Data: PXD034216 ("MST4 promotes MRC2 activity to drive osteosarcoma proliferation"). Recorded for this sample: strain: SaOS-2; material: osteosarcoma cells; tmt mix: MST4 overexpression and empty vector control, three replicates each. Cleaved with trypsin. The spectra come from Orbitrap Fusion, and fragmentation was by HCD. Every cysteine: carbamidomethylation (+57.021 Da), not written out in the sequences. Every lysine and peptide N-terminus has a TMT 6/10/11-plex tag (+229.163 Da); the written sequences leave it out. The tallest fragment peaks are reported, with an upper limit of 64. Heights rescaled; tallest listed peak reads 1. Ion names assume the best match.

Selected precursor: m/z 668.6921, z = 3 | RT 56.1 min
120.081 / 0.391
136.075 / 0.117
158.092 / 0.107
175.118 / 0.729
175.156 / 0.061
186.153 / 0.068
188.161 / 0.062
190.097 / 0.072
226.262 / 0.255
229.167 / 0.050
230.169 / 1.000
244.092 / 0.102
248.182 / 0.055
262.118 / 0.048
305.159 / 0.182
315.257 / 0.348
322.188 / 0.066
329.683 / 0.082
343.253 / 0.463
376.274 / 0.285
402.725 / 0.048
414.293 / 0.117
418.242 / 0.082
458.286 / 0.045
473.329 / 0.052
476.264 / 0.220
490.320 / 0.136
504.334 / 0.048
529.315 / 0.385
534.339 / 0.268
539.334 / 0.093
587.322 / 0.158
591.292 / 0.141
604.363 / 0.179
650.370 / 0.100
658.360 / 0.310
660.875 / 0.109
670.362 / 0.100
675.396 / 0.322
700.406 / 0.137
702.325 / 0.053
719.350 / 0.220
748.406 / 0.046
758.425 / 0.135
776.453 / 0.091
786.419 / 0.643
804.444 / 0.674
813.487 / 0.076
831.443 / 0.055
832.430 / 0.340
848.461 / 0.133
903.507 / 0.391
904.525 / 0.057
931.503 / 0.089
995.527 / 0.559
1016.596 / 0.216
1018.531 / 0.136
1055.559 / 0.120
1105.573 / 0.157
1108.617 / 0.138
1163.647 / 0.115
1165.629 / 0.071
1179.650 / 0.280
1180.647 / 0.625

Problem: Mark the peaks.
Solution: 158.092 (y_1-NH3), 175.118 (y_1), 230.169 (cleaved tag), 315.257 (a_1), 343.253 (b_1), 414.293 (b_2), 476.264 (y_4), 529.315 (b_3), 591.292 (y_5), 658.360 (b_4), 702.325 (y_6-NH3), 719.350 (y_6), 758.425 (a_5), 786.419 (b_5), 832.430 (y_7), 931.503 (y_8), 1018.531 (y_9), 1055.559 (b_8-H2O), 1105.573 (y_10)

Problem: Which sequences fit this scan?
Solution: LADEQLSSVIQDMAVR, very high

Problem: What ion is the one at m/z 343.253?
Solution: m/z 343.253 represents b_1, namely the first residue (L), charge 1+.

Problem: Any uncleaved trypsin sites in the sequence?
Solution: No.

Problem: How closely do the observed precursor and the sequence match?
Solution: m/z (calc) = 668.6926; error = -0.8 ppm.

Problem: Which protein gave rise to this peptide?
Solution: sn-1-specific diacylglycerol lipase ABHD11 (ABHD11, Q8NFV4), residues 192 to 207.